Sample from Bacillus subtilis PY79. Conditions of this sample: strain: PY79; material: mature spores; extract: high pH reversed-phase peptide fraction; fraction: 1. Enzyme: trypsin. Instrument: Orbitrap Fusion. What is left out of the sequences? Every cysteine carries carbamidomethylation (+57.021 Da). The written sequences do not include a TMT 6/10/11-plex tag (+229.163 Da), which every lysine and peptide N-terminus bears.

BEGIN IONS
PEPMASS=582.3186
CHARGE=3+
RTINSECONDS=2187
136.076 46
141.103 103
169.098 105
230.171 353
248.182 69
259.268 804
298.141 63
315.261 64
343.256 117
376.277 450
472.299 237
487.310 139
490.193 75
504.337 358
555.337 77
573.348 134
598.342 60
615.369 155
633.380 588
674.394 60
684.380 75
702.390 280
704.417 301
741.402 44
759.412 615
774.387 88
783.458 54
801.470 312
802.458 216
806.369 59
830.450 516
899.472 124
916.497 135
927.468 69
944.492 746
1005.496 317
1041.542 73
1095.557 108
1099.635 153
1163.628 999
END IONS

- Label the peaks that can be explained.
  y1 +K (376.277); y2 +Q (504.337); y3 +E (633.380); y4 +A (704.417); y5 +P (801.470); b1 +I (343.256); b2 +E (472.299); b3 +T (573.348); b4 +E (702.390); b5 +G (759.412); b6 +A (830.450); b7 +N (944.492); b8 +P (1041.542); y2-17 (487.310); y3-18 (615.369); y5-18 (783.458); b3-18 (555.337); b4-18 (684.380); b5-18 (741.402); b7-17 (927.468); b9-17 (1095.557); a1 (315.261); a4 (674.394); a6 (802.458); a7 (916.497); internal PA-28 (141.103); internal PA (169.098); internal PAE (298.141); cleaved tag (230.171)

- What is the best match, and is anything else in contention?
  1. IETEGANPAEQK, 99%

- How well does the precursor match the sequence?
  The calculated m/z comes out at 582.3209, for an error of -4.0 ppm.